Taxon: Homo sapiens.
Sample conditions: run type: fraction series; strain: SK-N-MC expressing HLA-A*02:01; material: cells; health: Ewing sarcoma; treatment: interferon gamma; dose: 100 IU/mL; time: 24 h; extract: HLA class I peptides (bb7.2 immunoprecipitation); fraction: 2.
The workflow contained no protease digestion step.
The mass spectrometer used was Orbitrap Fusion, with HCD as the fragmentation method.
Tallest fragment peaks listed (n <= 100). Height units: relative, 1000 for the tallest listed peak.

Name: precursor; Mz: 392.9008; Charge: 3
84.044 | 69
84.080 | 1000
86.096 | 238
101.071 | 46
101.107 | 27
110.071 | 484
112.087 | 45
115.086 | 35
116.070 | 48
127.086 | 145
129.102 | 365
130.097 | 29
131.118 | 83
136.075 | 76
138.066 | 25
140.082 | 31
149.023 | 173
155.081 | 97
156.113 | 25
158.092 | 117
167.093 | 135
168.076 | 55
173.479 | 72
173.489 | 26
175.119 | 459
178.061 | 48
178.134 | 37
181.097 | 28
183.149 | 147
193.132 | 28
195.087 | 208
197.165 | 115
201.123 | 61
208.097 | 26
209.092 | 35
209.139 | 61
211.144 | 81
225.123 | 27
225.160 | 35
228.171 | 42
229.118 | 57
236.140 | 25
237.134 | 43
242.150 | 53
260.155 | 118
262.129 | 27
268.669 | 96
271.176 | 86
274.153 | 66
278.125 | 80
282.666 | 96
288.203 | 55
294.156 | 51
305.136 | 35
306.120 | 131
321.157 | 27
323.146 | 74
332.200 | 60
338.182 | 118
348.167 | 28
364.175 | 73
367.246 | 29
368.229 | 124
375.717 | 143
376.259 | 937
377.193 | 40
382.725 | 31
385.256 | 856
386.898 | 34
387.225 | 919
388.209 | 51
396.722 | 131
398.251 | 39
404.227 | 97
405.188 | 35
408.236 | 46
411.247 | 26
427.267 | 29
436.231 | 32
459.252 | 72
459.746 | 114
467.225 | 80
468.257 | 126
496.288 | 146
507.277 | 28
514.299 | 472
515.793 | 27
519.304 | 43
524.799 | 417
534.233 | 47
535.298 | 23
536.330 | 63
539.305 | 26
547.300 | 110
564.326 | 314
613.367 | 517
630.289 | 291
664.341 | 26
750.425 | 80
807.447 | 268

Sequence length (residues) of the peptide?
Number of residues: 10.

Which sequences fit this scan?
- KLQGHVEPLR | 99%

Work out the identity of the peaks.
84.044 is Imm-E-H2O, 84.080 is Imm-K-NH3, 86.096 is Imm-L/I, 101.071 is Imm-Q, 101.107 is a1+, 110.071 is Imm-H, 112.087 is Imm-R-NH3, 158.092 is y1-NH3+, 167.093 is int. GH-CO, 175.119 is y1+, 183.149 is int. PL-CO, 193.132 is y3++, 195.087 is int. GH, 201.123 is int. VE-CO, 209.139 is int. HV-CO, 211.144 is int. PL, 225.160 is b2-NH3+, 229.118 is int. VE, 237.134 is int. HV, 242.150 is int. LQ, 271.176 is y2-NH3+, 274.153 is b5-NH3++, 282.666 is b5++, 288.203 is y2+, 294.156 is int. GHV, 323.146 is int. QGH, 332.200 is b6++, 367.246 is y3-H2O+, 368.229 is y3-NH3+, 375.717 is y6++, 385.256 is y3+, 386.898 is prec-H2O+++, 387.225 is prec-NH3+++, 388.209 is b7-NH3++, 396.722 is b7++, 404.227 is y7++, 427.267 is b4+, 436.231 is int. LQGH, 459.252 is y8-H2O++, 459.746 is y8-NH3++, 468.257 is y8++, 496.288 is y4-H2O+, 514.299 is y4+, 515.793 is y9-H2O++, 524.799 is y9++, 536.330 is a5+, 547.300 is b5-NH3+, 564.326 is b5+, 613.367 is y5+, 750.425 is y6+, 807.447 is y7+

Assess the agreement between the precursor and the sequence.
The calculated m/z equals 392.8998; accordingly, the error equals +2.6 ppm.

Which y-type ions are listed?
y1, y2, y3, y4, y5, y6, y7, y8 and y9.